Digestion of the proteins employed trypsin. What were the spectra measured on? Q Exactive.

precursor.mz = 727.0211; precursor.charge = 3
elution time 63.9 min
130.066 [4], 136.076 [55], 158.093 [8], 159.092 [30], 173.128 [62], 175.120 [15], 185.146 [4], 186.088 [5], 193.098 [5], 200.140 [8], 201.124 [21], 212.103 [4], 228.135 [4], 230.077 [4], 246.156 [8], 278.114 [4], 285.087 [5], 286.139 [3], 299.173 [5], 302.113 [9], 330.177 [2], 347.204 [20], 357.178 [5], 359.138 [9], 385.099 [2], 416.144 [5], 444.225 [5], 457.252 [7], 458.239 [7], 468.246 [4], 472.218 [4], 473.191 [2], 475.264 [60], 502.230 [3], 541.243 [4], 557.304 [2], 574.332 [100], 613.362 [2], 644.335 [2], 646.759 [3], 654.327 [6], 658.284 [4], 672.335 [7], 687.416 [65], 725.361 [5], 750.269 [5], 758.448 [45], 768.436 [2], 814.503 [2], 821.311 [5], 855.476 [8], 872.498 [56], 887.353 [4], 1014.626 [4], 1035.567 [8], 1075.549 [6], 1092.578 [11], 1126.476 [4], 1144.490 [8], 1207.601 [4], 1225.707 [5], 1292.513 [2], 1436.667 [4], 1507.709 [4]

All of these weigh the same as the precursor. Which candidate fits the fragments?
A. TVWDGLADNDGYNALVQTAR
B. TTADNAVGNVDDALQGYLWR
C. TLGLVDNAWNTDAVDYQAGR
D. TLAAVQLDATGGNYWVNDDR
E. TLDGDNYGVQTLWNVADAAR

Option A, TVWDGLADNDGYNALVQTAR. Count the b and y ions that match: 17 for A, 2 for B, 1 for C, 2 for D and 2 for E.

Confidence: 99%
Interpreted peaks:
- y5, 574.332
- y6, 687.416
- a2, 173.128
- y4, 475.264
- y8, 872.498
- immonium Y, 136.076
- y7, 758.448
- immonium W, 159.092
- b2, 201.124
- y3, 347.204
- y1, 175.120
- y10, 1092.578
- int(WD), 302.113
- int(WDG), 359.138
- y8-NH3, 855.476
- y9, 1035.567
- b11, 1144.490
- y1-NH3, 158.093
- y2, 246.156
- int(VQ-CO), 200.140
- b6, 672.335
- y4-NH3, 458.239
- y4-H2O, 457.252
- b6-H2O, 654.327
- y10-NH3, 1075.549
- int(NAL), 299.173
- int(DGLA), 357.178
- int(NA), 186.088
- b7-H2O, 725.361
- int(ADND), 416.144
- int(DN), 230.077
- int(VQ), 228.135
- b5-H2O, 541.243
- b11-H2O, 1126.476
- int(WDGL), 472.218
- y11, 1207.601
- y14, 1507.709
- int(YN), 278.114
- y13, 1436.667
- b4, 502.230
- int(DGL), 286.139
- y3-NH3, 330.177
- y5-NH3, 557.304